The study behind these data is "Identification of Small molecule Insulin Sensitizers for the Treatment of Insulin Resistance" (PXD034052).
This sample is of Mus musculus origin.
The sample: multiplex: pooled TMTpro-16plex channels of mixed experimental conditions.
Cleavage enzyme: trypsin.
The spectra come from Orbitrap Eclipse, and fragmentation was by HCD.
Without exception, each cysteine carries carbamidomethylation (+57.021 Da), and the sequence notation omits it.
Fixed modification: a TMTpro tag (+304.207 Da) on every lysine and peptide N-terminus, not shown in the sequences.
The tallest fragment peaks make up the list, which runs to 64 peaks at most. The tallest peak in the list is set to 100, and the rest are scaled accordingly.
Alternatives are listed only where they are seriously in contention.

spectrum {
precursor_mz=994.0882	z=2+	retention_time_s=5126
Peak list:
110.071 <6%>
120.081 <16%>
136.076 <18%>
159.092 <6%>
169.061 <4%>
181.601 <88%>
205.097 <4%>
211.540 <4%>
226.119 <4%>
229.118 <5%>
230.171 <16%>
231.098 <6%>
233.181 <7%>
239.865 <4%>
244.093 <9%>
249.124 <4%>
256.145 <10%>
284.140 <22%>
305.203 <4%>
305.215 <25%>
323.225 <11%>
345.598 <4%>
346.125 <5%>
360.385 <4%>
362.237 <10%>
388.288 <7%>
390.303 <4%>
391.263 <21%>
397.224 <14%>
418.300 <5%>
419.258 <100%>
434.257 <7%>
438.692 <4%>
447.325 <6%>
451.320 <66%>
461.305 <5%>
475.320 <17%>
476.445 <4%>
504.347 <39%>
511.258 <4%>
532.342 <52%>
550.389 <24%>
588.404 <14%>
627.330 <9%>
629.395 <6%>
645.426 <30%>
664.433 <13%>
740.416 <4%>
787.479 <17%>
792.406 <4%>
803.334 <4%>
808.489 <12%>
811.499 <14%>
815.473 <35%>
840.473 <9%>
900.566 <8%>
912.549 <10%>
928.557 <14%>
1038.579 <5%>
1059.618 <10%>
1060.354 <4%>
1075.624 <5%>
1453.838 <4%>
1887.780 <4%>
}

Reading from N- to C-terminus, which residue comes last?
K = lysine.

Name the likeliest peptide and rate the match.
- NLPWLFTFNVK, probability 0.99

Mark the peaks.
120.081 is imm(F); 159.092 is imm(W); 249.124 is internal FT; 256.145 is internal PW-CO; 284.140 is internal PW; 305.215 is intact tag; 391.263 is a1; 397.224 is internal LPW; 419.258 is b1; 451.320 is y1; 504.347 is a2; 532.342 is b2; 550.389 is y2; 629.395 is b3; 664.433 is y3; 787.479 is a4; 792.406 is internal PWLFTF; 811.499 is y4; 815.473 is b4; 900.566 is a5; 912.549 is y5; 928.557 is b5; 1059.618 is y6; 1075.624 is b6

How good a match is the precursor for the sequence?
The computed m/z is 994.0867; the error is therefore +1.5 ppm.

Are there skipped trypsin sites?
None present.

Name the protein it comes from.
Band 4.1-like protein 2 (Epb41l2, O70318), residues 278 to 288.